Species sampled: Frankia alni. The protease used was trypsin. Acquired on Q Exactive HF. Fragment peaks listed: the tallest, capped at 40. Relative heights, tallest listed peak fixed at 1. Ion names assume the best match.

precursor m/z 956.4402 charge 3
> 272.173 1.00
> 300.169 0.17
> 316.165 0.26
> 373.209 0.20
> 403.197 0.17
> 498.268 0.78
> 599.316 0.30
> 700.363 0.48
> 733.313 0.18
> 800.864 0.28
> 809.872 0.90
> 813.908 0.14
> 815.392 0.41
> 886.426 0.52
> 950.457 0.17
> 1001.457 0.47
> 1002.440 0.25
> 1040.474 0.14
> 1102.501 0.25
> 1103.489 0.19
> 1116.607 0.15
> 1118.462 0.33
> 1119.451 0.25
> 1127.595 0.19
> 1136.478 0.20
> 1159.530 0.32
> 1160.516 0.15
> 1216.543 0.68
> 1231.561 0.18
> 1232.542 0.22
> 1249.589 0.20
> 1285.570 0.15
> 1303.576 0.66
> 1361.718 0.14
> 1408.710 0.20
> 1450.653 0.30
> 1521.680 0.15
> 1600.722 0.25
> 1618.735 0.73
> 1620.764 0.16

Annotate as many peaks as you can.
272.173 [y2+ +PR] | 498.268 [y4+ +PE] | 599.316 [y5+ +T] | 700.363 [y6+ +T] | 815.392 [y7+ +D] | 886.426 [y8+ +A] | 1001.457 [y9+ +D] | 1102.501 [y10+ +T] | 1159.530 [y11+ +G] | 1216.543 [y12+ +G] | 1303.576 [y13+ +S] | 1450.653 [y14+ +F] | 1521.680 [y15+ +A] | 1618.735 [y16+ +P] | 809.872 [y16++] | 300.169 [b2+ +WI] | 1136.478 [b9+] | 1249.589 [b10+ +I] | 1285.570 [y13-H2O+] | 1600.722 [y16-H2O+] | 800.864 [y16-H2O++] | 1160.516 [y22-H2O++] | 1119.451 [b9-NH3+] | 1231.561 [b10-H2O+] | 1232.542 [b10-NH3+] | 316.165 [int PAF] | 403.197 [int PAFS]

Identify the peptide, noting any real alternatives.
WIETEFDNTIPAFSGGTDADTTPEPR
Confidence in the match: 99%
Also possible: -

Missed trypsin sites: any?
It has none.

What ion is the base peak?
That's y2+ at m/z 272.173, in other words the last 2 residues (PR), charge 1+.